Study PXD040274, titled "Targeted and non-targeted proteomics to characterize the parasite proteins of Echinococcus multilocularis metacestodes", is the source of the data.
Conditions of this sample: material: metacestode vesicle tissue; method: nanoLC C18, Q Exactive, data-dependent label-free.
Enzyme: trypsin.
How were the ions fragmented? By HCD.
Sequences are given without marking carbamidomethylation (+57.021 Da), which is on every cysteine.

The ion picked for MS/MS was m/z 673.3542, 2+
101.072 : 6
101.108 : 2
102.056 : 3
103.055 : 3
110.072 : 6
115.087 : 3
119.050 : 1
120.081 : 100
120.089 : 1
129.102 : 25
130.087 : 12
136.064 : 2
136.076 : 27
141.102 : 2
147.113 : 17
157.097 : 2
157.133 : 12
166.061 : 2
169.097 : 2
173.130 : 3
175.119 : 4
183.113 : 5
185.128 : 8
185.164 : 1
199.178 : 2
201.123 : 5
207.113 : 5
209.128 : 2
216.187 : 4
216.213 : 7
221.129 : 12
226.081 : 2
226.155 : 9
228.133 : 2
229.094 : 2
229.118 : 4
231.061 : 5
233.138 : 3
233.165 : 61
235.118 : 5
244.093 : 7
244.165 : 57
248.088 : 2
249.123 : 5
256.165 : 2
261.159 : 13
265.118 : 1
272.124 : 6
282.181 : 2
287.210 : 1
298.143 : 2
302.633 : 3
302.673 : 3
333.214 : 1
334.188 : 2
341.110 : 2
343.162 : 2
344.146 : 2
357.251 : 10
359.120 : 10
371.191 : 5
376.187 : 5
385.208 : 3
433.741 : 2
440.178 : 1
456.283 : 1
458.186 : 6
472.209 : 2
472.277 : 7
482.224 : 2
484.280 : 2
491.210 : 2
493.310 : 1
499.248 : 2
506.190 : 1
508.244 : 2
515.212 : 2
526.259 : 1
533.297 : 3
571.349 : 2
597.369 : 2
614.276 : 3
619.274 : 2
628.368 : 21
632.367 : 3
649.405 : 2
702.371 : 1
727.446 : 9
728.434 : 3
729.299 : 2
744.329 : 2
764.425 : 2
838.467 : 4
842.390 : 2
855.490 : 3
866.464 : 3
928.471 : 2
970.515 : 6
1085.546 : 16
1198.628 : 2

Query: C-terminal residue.
Lysine (K).

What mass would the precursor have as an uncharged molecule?
In daltons, 1344.694, from (m/z − 1.00728) × 2.

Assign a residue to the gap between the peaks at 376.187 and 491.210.
The difference is 115.023, which corresponds to aspartate (D), residue mass 115.027.

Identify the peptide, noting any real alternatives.
1) FLDDQVGVDLPK - 0.99

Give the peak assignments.
120.081 → imm(F)
233.165 → a2+
244.165 → y2+
129.102 → y1-H2O+
628.368 → y6+
147.113 → y1+
1085.546 → y10+
261.159 → b2+
130.087 → y1-NH3+
359.120 → internal-DDQ
357.251 → y3+
226.155 → y2-H2O+
727.446 → y7+
472.277 → y4+
244.093 → internal-DQ
458.186 → internal-DDQV
272.124 → internal-GVD
970.515 → y9+
101.072 → imm(Q)
376.187 → b3+
371.191 → internal-VGVD
231.061 → internal-DD
201.123 → internal-LD-CO
838.467 → y8-NH3+
229.118 → internal-LD
855.490 → y8+
385.208 → internal-GVDL
571.349 → y5+
101.108 → imm(K)
343.162 → internal-DQV
157.097 → internal-VG
491.210 → b4+
228.133 → internal-QV
256.165 → internal-VGV
344.146 → internal-LDD
1198.628 → y11+
619.274 → b5+

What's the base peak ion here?
Peak at m/z 120.081, assigned imm(F): the immonium ion of phenylalanine.

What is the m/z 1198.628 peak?
The peak at m/z 1198.628 comes from y11+, that is, the last 11 residues (LDDQVGVDLPK), charge 1+.

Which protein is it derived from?
phosphoenolpyruvate carboxykinase (GTP) (I3NX80), residues 617 to 628.